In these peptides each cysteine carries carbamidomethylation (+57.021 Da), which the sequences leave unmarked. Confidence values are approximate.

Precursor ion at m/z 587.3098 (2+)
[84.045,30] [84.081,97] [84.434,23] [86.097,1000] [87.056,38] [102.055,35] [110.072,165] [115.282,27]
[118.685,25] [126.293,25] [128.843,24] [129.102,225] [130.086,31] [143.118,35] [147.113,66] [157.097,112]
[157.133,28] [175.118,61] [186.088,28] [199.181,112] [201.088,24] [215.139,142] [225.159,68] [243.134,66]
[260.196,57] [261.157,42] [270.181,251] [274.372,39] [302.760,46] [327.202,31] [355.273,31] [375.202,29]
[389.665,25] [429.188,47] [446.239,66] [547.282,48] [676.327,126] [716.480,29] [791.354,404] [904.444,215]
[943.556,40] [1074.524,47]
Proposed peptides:
1. VGLIDETANNK	0.99
Elemental formula: C49H84N14O19
Bond coverage: 10 of 10
From protein: Enoyl-CoA delta isomerase 1, mitochondrial (Dmel\CG4598, Q9VL68)
Protein's organism: Drosophila melanogaster
Precursor neutral mass: 1172.605 Da
Peaks accounted for: 84.045 = imm E-H2O, 84.081 = imm K-NH3, 86.097 = imm L/I, 87.056 = imm N, 102.055 = imm E, 129.102 = a2, 130.086 = y1-NH3, 147.113 = y1, 157.097 = b2, 186.088 = int. AN, 261.157 = y2, 270.181 = b3, 375.202 = y3, 446.239 = y4, 547.282 = y5, 676.327 = y6, 791.354 = y7, 904.444 = y8, 1074.524 = y10

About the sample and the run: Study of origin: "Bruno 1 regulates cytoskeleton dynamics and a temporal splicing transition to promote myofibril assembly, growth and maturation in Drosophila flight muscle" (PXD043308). Material from Drosophila melanogaster was analysed. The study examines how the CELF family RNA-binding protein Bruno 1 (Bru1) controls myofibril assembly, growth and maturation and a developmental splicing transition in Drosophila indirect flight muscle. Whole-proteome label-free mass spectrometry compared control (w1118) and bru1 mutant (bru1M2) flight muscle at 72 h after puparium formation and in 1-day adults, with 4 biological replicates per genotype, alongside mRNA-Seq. Recorded for this sample: material: flight muscle. Digested with trypsin. Measured on Q Exactive HF (HCD).